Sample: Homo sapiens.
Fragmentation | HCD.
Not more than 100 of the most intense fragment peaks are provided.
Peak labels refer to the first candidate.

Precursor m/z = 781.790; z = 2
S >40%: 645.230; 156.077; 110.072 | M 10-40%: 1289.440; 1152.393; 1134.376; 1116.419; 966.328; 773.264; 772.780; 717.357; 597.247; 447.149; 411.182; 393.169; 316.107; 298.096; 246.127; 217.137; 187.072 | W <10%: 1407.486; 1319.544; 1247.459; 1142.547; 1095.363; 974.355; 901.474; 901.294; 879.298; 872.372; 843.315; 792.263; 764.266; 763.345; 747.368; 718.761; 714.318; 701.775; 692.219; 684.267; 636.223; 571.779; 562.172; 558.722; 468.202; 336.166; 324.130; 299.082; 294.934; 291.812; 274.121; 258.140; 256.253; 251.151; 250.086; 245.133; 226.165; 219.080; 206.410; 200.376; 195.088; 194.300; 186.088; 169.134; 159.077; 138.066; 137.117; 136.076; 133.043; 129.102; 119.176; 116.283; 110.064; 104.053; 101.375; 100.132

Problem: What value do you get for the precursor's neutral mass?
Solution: Computed: 1561.565 Da. Method: (m/z − 1.00728) × 2.

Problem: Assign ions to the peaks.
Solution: 156.077 (y1); 316.107 (y2); 447.149 (y3); 562.172 (y4); 792.263 (y6); 879.298 (y7); 966.328 (y8); 1095.363 (y9); 1152.393 (y10); 1289.440 (y11); 645.230 (y11++); 701.775 (y12++); 274.121 (b2); 411.182 (b3); 468.202 (b4); 597.247 (b5); 684.267 (b6); 872.372 (b8); 1116.419 (b10); 558.722 (b10++); 1247.459 (b11); 1407.486 (b12); 138.066 (y1-H2O); 298.096 (y2-H2O); 1134.376 (y10-H2O); 636.223 (y11-H2O++); 393.169 (b3-H2O); 133.043 (a1); 246.127 (a2); 772.780 (precursor-H2O++); 773.264 (precursor-NH3++); 159.077 (int(GE-CO)); 187.072 (int(GE)); 195.088 (int(HG)); 251.151 (int(LH)); 324.130 (int(HGE)); 104.053 (immonium M); 110.072 (immonium H)

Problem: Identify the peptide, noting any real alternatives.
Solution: C[Carbamidomethyl]LHGESSTEDMC[Carbamidomethyl]H
Confidence: firm, 99%
Other possibilities: -

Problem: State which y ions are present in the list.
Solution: y1, y2, y3, y4, y6, y7, y8, y9, y10, y11 and y12.